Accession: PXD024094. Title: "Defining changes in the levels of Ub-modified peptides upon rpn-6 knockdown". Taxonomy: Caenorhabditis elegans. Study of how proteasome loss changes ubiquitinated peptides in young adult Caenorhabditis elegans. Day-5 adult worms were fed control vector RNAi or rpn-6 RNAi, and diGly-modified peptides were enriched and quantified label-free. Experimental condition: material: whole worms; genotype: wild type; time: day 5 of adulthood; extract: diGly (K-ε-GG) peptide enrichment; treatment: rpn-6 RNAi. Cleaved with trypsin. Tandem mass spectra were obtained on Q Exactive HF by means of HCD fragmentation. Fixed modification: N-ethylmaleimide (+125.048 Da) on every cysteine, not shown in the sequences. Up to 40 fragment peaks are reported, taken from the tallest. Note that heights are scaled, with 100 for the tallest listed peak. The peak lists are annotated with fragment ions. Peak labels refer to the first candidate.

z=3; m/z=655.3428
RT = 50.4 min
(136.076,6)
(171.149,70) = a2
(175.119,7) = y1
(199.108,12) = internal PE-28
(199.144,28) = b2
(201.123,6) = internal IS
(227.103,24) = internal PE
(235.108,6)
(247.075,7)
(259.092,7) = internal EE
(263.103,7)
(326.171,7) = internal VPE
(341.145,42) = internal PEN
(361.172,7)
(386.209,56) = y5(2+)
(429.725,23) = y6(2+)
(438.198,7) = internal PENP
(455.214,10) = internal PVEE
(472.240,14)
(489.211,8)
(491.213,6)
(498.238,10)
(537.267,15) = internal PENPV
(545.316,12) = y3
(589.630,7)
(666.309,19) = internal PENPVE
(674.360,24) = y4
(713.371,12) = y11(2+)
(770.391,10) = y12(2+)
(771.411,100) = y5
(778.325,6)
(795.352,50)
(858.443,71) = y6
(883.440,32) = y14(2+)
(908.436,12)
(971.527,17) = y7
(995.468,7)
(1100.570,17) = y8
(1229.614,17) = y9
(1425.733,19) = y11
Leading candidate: VVPENPVEEISPEQK[GG]R
Certainty: near certain, 99%
Chemical formula: C84H138N24O30
Error: +2.8 ppm
Matched intensity: 82%
Bonds covered: 11 of 15
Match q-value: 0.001
Taxon: Caenorhabditis elegans